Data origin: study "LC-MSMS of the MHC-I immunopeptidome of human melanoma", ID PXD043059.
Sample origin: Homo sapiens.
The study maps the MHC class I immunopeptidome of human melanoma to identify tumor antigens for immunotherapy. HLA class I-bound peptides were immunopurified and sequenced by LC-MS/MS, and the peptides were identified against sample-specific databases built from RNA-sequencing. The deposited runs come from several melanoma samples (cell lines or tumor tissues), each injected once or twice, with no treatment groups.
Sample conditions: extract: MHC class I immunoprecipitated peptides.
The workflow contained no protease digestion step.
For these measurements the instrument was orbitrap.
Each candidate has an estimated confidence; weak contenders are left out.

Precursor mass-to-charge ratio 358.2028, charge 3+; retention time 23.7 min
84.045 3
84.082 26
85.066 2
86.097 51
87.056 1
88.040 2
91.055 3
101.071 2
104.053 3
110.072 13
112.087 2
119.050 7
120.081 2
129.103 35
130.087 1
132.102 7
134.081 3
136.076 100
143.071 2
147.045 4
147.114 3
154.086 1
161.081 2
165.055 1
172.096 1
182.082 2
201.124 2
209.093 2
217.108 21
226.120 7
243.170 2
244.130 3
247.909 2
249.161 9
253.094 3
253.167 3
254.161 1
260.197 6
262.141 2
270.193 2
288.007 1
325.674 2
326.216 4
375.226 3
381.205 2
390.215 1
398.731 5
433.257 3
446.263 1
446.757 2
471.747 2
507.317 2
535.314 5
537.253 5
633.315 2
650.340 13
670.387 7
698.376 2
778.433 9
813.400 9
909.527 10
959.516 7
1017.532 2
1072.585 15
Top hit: YLRQHDKL [0.99]
Molecular formula: C48H77N15O13 | Precursor error: +3.8 ppm | Backbone bonds with an ion: 6 of 7 | From protein: Maestro heat-like repeat-containing protein family member 1 (MROH1, Q8NDA8) | Neutral mass: 1071.587 Da | Stretches of unproven order: Q4-H5
Annotation:
84.045 3 imm(Q-NH3)
84.082 26 imm(K-NH3)
85.066 2 unknown
86.097 51 imm(L/I)
87.056 1 unknown
88.040 2 imm(D)
91.055 3 unknown
101.071 2 imm(Q)
104.053 3 unknown
110.072 13 imm(H)
112.087 2 imm(R-NH3)
119.050 7 unknown
120.081 2 unknown
129.103 35 unknown
130.087 1 unknown
132.102 7 y1
134.081 3 unknown
136.076 100 imm(Y)
143.071 2 unknown
147.045 4 unknown
147.114 3 unknown
154.086 1 unknown
161.081 2 unknown
165.055 1 unknown
172.096 1 unknown
182.082 2 unknown
201.124 2 unknown
209.093 2 unknown
217.108 21 unknown
226.120 7 unknown
243.170 2 y2-NH3
244.130 3 DK internal
247.909 2 unknown
249.161 9 a2
253.094 3 HD internal
253.167 3 unknown
254.161 1 unknown
260.197 6 y2
262.141 2 unknown
270.193 2 LR internal
288.007 1 unknown
325.674 2 unknown
326.216 4 unknown
375.226 3 y3
381.205 2 unknown
390.215 1 y6-NH3 2+
398.731 5 y6 2+
433.257 3 b3
446.263 1 y7-H2O 2+
446.757 2 y7-NH3 2+
471.747 2 unknown
507.317 2 unknown
535.314 5 LRQH internal
537.253 5 RQHD internal
633.315 2 unknown
650.340 13 unknown
670.387 7 unknown
698.376 2 b5
778.433 9 y6-H2O
813.400 9 b6
909.527 10 y7
959.516 7 unknown
1017.532 2 unknown
1072.585 15 prec